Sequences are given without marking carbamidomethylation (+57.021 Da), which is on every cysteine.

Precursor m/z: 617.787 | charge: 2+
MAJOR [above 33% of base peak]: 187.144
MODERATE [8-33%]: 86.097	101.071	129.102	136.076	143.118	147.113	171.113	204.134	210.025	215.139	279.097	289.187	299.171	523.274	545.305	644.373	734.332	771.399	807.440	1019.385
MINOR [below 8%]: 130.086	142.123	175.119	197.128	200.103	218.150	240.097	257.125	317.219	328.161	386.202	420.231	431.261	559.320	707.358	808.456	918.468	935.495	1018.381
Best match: YDANPDEAAIR [fairly confident]
Molecular formula: C52H79N15O20 | Calculated mass: 1233.5626 Da | Share of listed intensity explained: 18% | Cleavages seen: 4 of 10 | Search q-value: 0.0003 | Protein: Putative 5-nucleotidase family protein (PBR_1111, D8E021) | Protein's organism: Segatella baroniae | Order not fixed by the main ion series: Y1-D2, A3-N4, P5-D6, E7-I10
Peaks accounted for:
86.097	imm. L/I
136.076	imm. Y
175.119	y1
279.097	b2
386.202	y7++
559.320	y5
771.399	y7
Probably mixed in: VAQQYVNNIGK, 2+, precursor 617.33. Ions: y1 147.113, b2 171.113, y2 204.134, b3 299.171, y3 317.219, y4 431.261, y5 545.305, y6 644.373, y7 807.440, y8 935.495

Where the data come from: Source organism: Segatella baroniae B14. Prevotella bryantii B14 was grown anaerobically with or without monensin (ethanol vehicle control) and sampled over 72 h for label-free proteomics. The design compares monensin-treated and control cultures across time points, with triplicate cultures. Sample details: strain: B14; material: cells; medium: M2-B. Proteolysis was carried out with trypsin. Data were collected with HCD fragmentation on Q Exactive HF.